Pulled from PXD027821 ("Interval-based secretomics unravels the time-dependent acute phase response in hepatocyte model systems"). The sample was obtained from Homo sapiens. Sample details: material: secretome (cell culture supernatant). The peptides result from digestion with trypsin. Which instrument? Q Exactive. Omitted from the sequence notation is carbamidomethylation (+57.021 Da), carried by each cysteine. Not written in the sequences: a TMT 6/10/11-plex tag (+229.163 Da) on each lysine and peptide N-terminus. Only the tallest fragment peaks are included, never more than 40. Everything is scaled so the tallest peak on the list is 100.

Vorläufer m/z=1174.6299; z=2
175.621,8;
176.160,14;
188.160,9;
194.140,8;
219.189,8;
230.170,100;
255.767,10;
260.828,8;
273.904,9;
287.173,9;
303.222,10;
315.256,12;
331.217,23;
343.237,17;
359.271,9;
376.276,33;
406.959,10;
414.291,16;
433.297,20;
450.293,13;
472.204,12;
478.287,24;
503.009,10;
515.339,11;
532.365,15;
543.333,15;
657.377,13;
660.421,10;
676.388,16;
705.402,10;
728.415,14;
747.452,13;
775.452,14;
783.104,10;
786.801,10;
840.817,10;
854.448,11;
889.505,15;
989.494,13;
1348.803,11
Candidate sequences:
#1 LAENACTLADLTEGQVGK - very strong
Modified residues: only the fixed ones; Calculated monoisotopic mass: 2347.2459 Da; Mass error: -0.3 ppm; Matched intensity: 45%; Backbone bonds with an ion: 9 of 17; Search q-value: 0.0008; From protein: DNA-directed RNA polymerase III subunit RPC4 (POLR3D, P05423); Residues: 311-328; Species: Homo sapiens; Measured neutral mass: 2347.245 Da; Residues the ladder does not order: L1-A2, C6-T7, L8-G14
Matched peaks:
175.621,8 [none];
176.160,14 [none];
188.160,9 [none];
194.140,8 [none];
219.189,8 [none];
230.170,100 [whole tag];
255.767,10 [none];
260.828,8 [none];
273.904,9 [none];
287.173,9 [none];
303.222,10 [none];
315.256,12 [a1];
331.217,23 [none];
343.237,17 [none];
359.271,9 [none];
376.276,33 [y1];
406.959,10 [none];
414.291,16 [b2];
433.297,20 [y2];
450.293,13 [none];
472.204,12 [none];
478.287,24 [none];
503.009,10 [none];
515.339,11 [a3];
532.365,15 [y3];
543.333,15 [b3];
657.377,13 [b4];
660.421,10 [y4];
676.388,16 [none];
705.402,10 [none];
728.415,14 [b5];
747.452,13 [none];
775.452,14 [none];
783.104,10 [none];
786.801,10 [none];
840.817,10 [none];
854.448,11 [none];
889.505,15 [none];
989.494,13 [b7];
1348.803,11 [none]